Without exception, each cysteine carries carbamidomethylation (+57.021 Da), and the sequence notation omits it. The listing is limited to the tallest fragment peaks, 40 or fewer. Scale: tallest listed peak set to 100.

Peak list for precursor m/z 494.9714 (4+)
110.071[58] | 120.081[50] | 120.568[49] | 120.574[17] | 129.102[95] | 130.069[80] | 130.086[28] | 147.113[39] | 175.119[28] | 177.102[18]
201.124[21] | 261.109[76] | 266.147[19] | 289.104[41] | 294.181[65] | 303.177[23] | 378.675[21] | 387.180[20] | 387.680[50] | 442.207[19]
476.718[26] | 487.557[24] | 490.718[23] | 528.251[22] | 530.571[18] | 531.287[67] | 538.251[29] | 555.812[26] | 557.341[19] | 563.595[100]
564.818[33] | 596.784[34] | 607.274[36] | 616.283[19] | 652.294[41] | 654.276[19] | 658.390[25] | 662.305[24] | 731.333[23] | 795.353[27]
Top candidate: (+26.02)-MMVEHMHSTSKNDEFK
Assignment confidence: favoured, 80%
Next best: none in contention
Explained peaks: 110.071 imm H, 120.081 imm F, 129.102 y1-H2O, 130.069 a1, 130.086 y1-NH3, 147.113 y1, 261.109 a2, 289.104 b2, 294.181 y2, 487.557 y12^3, 490.718 p-NH3^4, 528.251 y9^2, 530.571 y13^3, 538.251 y4, 563.595 y14^3, 596.784 y10^2, 607.274 y15^3, 652.294 y5, 654.276 b5, 662.305 y11^2, 795.353 y13^2

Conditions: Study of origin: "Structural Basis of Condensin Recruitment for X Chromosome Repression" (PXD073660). Taxon: Caenorhabditis elegans. The sample: treatment: BS3 cross-linking; dose: 0.5 mM BS3; extract: in-gel trypsin digest of cross-linked bands. The enzyme used for digestion was trypsin. Spectrometer: Orbitrap Ascend.